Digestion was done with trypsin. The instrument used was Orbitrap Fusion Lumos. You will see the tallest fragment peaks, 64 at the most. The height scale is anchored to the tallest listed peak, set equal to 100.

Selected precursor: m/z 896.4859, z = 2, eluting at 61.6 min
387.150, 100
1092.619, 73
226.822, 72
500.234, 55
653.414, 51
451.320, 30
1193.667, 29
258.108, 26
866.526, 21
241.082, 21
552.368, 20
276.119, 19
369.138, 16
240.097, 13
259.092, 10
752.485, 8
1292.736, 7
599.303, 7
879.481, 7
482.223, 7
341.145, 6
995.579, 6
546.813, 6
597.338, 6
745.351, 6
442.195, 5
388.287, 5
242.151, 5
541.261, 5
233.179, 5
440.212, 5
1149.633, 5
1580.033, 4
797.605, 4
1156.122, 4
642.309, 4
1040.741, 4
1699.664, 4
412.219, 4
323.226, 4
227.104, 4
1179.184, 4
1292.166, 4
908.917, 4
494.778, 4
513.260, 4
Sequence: (+42.01)-SEQLVTPENVTTK(+304.21)
How sure: 99%
Molecular formula: C71[13C]7H131N17[15N]2O28
Calculated monoisotopic mass: 1790.9586 Da
Precursor neutral mass: 1790.957 Da
Stretches of unproven order: S1-E2, P7-E8
Explained peaks:
451.320  y1 +K(+304.21)
552.368  y2 +T
653.414  y3 +T
752.485  y4 +V
866.526  y5 +N
1092.619  y7 +PE
546.813  y7++
1193.667  y8 +T
597.338  y8++
1292.736  y9 +V
259.092  b2 +(+42.01)-SE
387.150  b3 +Q
500.234  b4 +L
599.303  b5 +V
241.082  b2-H2O
369.138  b3-H2O
482.223  b4-H2O
227.104  internal PE
240.097  internal EQ-H2O
242.151  internal QL
258.108  internal EQ
341.145  internal PEN
440.212  internal PENV
442.195  internal TPEN
541.261  internal PENVT
642.309  internal PENVTT